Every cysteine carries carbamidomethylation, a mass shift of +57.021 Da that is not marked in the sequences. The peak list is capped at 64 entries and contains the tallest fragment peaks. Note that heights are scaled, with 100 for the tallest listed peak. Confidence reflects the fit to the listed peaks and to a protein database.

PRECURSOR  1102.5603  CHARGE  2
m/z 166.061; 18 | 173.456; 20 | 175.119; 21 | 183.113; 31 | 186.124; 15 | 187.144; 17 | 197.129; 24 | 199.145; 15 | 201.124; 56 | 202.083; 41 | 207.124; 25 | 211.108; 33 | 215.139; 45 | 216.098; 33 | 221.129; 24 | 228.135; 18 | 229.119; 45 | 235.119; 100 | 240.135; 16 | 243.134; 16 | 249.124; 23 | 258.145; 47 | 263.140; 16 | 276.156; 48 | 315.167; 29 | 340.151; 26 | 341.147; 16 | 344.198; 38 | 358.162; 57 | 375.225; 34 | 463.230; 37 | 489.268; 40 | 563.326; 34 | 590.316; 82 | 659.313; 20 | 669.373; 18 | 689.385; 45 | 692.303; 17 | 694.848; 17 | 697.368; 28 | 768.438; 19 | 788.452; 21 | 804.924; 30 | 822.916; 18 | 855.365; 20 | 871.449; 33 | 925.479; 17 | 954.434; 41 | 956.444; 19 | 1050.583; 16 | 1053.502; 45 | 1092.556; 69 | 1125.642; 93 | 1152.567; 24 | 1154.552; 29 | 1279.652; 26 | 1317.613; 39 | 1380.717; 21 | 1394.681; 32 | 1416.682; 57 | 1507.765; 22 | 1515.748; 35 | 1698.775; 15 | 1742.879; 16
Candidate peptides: {"LTFTPHIDGGDYVVVTNVEK": "45%", "ITFTPHIDGGDYVVVTNVEK": "45%"}
Precursor neutral mass: 2203.106 Da
Peak identities (top candidate): y2 = 276.156, y3 = 375.225, y4 = 489.268, y5 = 590.316, y6 = 689.385, y7 = 788.452, y9 = 1050.583, y12 = 1279.652, y13 = 1394.681, y14 = 1507.765, y15 2+ = 822.916, y16 2+ = 871.449, b2 = 215.139, b6 = 697.368, b8 = 925.479, b11 = 1154.552, b12 = 1317.613, b12 2+ = 659.313, b13 = 1416.682, b14 = 1515.748, y2-H2O = 258.145, b2-H2O = 197.129, b3-H2O = 344.198, a2 = 187.144, a6 = 669.373, internal VTN = 315.167, internal PHID = 463.230

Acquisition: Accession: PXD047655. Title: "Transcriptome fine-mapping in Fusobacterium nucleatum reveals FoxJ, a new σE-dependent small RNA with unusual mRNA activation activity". The sample comes from Fusobacterium nucleatum subsp. nucleatum ATCC 23726. Experimental condition: strain: ATCC 23726; material: cells; genome: NZ_CP028109.1. Enzyme used for proteolysis: trypsin. Spectra from Orbitrap Fusion, fragmentation method HCD.